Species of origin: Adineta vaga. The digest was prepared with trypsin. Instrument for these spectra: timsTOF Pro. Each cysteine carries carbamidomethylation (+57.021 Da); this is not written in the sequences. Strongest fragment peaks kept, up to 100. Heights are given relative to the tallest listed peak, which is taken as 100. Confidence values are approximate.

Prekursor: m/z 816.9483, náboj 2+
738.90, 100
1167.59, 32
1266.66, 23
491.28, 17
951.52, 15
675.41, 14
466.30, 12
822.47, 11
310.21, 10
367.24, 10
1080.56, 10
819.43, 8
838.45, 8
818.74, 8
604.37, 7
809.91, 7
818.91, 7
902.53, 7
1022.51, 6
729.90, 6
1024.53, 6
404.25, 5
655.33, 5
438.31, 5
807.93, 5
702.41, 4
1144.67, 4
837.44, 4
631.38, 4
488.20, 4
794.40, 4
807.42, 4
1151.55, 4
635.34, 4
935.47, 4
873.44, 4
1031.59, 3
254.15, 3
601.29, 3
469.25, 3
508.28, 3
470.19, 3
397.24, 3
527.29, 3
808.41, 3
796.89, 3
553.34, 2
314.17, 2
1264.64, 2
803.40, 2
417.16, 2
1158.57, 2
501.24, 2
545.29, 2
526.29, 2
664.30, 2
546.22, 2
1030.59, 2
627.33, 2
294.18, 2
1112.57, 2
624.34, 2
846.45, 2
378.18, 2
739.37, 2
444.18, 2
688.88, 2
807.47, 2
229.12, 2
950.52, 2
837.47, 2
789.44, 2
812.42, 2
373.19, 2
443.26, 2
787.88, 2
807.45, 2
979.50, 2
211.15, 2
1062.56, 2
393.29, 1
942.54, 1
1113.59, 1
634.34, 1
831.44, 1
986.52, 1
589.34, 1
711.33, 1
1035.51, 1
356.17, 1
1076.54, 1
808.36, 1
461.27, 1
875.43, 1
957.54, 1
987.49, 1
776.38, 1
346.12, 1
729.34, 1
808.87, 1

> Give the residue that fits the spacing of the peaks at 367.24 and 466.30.
The match is valine (V): gap 99.06, residue mass 99.07.

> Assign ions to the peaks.
211.15,internal PI
254.15,b3
310.21,internal VPI
346.12,internal SEE
367.24,b4
397.24,internal PIVS
404.25,y4
438.31,a5
466.30,b5
491.28,y5
526.29,internal PIVSE
553.34,b6
604.37,y6
655.33,internal PIVSEE
675.41,y7
729.90,y14-H2O^2+
738.90,y14^2+
822.47,y8
951.52,y9
1062.56,y10-H2O
1080.56,y10
1167.59,y11
1266.66,y12

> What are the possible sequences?
- GVPIVSEEFALSGISK (99%)

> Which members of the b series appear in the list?
b3, b4, b5 and b6.

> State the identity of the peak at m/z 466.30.
What appears at m/z 466.30 is b5, namely the first 5 residues (GVPIV), charge 1+.

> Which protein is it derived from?
Mediator of DNA damage checkpoint protein 1 (XAT740_LOCUS41048, A0A815UVI8, Adineta ricciae), residues 1066 to 1081; the same sequence is also encoded elsewhere (other genes: 10).